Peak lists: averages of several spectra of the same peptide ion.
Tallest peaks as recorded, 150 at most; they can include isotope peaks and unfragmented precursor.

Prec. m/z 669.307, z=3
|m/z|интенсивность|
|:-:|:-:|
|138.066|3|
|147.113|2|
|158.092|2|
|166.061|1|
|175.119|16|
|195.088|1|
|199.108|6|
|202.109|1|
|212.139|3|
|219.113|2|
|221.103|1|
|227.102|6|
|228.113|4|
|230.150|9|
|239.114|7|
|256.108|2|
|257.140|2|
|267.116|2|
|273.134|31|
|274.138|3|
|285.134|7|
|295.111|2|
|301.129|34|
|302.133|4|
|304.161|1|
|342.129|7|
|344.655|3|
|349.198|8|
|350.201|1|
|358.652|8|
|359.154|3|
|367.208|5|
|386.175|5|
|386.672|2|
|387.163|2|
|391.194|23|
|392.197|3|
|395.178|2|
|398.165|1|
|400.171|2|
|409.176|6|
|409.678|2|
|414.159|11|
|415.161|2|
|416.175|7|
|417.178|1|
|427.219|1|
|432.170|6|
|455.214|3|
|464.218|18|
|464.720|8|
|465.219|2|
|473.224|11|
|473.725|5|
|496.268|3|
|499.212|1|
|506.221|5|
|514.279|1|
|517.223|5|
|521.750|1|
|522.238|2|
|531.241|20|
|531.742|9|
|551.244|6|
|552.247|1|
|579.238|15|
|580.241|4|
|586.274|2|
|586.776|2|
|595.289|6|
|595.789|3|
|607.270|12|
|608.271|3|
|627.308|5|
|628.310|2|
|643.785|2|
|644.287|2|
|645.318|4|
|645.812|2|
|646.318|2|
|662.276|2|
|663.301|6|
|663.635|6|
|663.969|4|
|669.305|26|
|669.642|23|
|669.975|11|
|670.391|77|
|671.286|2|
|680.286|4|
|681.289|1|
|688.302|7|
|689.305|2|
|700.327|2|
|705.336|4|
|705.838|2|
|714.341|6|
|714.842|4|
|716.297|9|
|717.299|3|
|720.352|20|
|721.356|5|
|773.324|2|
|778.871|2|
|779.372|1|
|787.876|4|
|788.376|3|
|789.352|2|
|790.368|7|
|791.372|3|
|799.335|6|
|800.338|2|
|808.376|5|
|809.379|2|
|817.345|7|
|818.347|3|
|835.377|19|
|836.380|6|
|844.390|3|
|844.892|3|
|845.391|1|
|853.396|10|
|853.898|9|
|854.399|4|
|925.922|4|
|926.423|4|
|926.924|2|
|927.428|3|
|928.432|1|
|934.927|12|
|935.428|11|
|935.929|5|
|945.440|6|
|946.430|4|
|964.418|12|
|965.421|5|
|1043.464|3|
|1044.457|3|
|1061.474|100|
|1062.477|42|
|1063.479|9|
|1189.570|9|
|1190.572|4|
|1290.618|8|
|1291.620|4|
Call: HYMFHTKPEDLTDSER
P(correct): 99%
Chemical formula: C87H128N24O29S; Monoisotopic mass: 2004.9000 Da; Matched intensity: 85%; Species: Escherichia coli; Order taken from the database: none
Labelled peaks:
158.092: y1-NH3
175.119: y1
199.108: internal-PE-CO
212.139: internal-TK-H2O
221.103: internal-HT-H2O
227.102: internal-PE
230.150: internal-TK
239.114: internal-HT
257.140: internal-FH-CO
267.116: internal-YM-CO
273.134: a2
274.138: a2 13C
285.134: internal-FH
295.111: internal-YM
301.129: b2
302.133: b2 13C
304.161: y2
342.129: internal-PED
349.198: internal-HTK-H2O
350.201: internal-HTK-H2O 13C
358.652: b5^2
359.154: b5^2 13C
367.208: internal-HTK
391.194: y3
392.197: y3 13C
400.171: b6-H2O^2
409.176: b6^2
409.678: b6^2 13C
414.159: b3-H2O
415.161: b3-H2O 13C
416.175: internal-MFH
417.178: internal-MFH 13C
432.170: b3
455.214: internal-PEDL
464.218: b7-H2O^2
464.720: b7-H2O^2 13C
465.219: b7-H2O^2 13C2
473.224: b7^2
473.725: b7^2 13C
506.221: y4
514.279: internal-FHTK
517.223: internal-MFHT
521.750: b8^2
522.238: y9-H2O^2
531.241: y9^2
531.742: y9^2 13C
551.244: a4
552.247: a4 13C
579.238: b4
580.241: b4 13C
586.274: b9^2
586.776: b9^2 13C
595.289: y10^2
595.789: y10^2 13C
607.270: y5
608.271: y5 13C
643.785: b10^2
644.287: b10^2 13C
663.301: precursor-H2O^3
663.635: precursor-H2O^3 13C
663.969: precursor-H2O^3 13C2
669.305: precursor^3
669.642: precursor^3 13C
669.975: precursor^3 13C2
671.286: internal-PEDLTD
688.302: a5
689.305: a5 13C
700.327: b11^2
705.336: y12-H2O^2
705.838: y12-H2O^2 13C
714.341: y12^2
714.842: y12^2 13C
716.297: b5
717.299: b5 13C
720.352: y6
721.356: y6 13C
778.871: y13-H2O^2
779.372: y13-H2O^2 13C
787.876: y13^2
788.376: y13^2 13C
789.352: a6
799.335: b6-H2O
800.338: b6-H2O 13C
817.345: b6
818.347: b6 13C
835.377: y7
836.380: y7 13C
844.390: y14-H2O^2
844.892: y14-H2O^2 13C
845.391: y14-H2O^2 13C2
853.396: y14^2
853.898: y14^2 13C
854.399: y14^2 13C2
925.922: y15-H2O^2
926.423: y15-H2O^2 13C
926.924: y15-H2O^2 13C2
927.428: y15-H2O^2 13C3
934.927: y15^2
935.428: y15^2 13C
935.929: y15^2 13C2
945.440: b7
946.430: b7 13C
964.418: y8
965.421: y8 13C
1043.464: y9-H2O
1044.457: y9-H2O 13C
1061.474: y9
1062.477: y9 13C
1063.479: y9 13C2
1189.570: y10
1190.572: y10 13C
1290.618: y11
1291.620: y11 13C

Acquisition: The sample was obtained from Escherichia coli. The fragmentation method was HCD.